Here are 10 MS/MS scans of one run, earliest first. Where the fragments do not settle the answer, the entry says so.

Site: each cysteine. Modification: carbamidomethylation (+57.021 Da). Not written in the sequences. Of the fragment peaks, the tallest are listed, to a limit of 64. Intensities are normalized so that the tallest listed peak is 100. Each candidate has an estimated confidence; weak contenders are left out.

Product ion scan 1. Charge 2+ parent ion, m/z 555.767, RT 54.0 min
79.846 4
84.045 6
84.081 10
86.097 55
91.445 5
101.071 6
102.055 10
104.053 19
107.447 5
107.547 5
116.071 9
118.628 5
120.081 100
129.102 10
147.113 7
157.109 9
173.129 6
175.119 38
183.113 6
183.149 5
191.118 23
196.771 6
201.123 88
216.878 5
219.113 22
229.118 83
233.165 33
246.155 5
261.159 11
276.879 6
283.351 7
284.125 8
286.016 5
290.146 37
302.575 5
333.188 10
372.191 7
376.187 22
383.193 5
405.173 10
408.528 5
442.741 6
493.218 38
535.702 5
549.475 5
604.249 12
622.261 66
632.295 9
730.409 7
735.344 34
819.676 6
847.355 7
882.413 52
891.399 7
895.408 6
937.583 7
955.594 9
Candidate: unknown

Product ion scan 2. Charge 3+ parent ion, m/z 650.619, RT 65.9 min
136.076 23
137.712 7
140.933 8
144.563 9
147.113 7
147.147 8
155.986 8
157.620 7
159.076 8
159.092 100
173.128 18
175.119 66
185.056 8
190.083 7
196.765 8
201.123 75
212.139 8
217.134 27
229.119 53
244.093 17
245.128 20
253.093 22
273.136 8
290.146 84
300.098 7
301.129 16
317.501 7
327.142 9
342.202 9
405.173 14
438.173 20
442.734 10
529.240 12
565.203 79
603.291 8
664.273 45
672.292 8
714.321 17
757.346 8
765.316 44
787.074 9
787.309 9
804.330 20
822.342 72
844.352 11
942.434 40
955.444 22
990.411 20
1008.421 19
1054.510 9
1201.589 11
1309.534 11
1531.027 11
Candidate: none found

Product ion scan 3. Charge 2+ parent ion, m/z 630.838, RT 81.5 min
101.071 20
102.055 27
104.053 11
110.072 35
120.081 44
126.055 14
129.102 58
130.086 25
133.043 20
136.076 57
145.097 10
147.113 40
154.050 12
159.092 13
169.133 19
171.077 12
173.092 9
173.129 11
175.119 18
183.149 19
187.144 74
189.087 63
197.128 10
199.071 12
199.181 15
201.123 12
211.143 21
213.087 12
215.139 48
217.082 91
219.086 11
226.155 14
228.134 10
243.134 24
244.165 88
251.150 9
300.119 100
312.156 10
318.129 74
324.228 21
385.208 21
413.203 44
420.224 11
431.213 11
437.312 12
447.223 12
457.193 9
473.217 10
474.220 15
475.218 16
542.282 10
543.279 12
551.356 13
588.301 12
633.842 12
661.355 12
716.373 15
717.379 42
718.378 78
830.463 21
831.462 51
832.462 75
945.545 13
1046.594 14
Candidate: unassigned

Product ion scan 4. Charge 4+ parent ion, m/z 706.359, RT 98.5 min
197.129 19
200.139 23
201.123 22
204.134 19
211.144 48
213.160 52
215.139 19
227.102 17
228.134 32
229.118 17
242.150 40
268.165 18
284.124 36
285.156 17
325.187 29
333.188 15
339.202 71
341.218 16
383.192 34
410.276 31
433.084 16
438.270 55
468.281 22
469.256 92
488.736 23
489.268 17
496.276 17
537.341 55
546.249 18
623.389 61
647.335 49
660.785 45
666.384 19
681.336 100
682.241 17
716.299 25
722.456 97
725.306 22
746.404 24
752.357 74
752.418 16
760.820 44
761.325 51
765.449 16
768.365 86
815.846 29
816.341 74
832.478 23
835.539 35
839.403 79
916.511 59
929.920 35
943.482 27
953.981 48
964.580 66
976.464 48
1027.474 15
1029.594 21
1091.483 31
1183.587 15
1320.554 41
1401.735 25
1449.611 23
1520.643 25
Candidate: no reliable match

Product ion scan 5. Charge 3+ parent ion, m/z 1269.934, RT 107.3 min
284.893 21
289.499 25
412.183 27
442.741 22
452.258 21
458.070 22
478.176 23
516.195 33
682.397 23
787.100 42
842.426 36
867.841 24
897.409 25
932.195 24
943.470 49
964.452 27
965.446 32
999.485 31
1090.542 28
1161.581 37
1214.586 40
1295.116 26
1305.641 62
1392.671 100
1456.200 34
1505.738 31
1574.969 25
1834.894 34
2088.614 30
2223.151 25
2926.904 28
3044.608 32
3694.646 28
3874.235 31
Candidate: unidentified

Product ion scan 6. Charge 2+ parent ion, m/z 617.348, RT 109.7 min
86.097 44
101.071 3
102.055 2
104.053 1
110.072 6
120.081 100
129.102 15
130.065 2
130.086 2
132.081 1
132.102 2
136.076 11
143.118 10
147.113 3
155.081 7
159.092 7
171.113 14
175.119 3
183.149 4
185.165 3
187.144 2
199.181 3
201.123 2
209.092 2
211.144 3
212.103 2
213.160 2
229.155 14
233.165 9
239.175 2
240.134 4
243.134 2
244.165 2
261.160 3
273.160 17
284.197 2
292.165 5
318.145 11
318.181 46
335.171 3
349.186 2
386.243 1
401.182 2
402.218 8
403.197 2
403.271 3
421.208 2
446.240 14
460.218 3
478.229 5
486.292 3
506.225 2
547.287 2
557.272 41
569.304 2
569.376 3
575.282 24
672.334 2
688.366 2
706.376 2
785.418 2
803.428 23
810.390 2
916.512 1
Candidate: unidentified

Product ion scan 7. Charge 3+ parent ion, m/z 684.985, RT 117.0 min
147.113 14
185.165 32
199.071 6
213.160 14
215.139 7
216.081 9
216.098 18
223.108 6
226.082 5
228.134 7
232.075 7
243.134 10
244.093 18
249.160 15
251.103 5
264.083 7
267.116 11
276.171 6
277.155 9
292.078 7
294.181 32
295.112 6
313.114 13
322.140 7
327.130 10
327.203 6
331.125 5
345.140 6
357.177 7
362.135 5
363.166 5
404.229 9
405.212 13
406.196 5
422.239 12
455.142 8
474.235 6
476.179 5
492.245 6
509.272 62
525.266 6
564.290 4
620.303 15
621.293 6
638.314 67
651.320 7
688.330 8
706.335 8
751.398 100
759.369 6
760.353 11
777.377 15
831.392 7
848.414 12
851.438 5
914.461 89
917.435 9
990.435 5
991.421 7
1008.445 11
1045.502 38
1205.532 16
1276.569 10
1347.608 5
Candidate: not identified

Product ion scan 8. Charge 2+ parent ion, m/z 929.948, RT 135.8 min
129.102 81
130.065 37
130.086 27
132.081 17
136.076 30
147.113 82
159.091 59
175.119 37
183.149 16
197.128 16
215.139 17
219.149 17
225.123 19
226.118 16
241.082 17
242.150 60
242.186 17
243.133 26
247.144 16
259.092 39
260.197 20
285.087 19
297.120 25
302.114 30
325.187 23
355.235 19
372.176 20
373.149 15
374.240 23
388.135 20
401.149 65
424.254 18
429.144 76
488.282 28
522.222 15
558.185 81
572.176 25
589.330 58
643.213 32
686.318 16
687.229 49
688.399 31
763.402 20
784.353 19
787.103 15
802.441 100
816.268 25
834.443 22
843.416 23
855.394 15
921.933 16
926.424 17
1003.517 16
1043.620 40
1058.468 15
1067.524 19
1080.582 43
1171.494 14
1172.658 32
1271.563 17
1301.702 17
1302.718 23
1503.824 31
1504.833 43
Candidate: not identified

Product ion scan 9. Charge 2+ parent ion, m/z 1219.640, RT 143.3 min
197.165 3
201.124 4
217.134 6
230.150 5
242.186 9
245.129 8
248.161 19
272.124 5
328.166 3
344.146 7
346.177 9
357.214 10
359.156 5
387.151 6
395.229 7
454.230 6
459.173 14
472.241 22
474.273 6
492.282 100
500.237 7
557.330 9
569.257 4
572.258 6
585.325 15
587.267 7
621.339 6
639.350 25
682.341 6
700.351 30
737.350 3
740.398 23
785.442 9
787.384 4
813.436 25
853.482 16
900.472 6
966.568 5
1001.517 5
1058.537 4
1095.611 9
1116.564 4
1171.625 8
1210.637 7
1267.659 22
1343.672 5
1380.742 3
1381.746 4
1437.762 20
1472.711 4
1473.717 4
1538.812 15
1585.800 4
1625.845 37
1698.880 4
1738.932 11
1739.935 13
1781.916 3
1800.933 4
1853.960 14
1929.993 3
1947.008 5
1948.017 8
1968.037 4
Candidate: unknown

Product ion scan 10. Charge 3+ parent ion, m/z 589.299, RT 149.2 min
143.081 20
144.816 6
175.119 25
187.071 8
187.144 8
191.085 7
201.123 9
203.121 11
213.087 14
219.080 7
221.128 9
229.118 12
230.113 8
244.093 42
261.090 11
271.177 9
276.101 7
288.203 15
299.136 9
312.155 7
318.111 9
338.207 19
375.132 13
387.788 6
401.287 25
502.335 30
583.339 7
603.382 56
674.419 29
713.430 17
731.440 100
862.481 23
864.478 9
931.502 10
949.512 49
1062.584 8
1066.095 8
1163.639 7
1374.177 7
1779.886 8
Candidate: not identified

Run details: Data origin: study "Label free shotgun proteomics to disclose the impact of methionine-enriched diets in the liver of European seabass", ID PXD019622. Biological source: Dicentrarchus labrax. Sample details: material: liver; time: 85 days of feeding. Digest: trypsin. The experiment used Q Exactive as its mass spectrometer.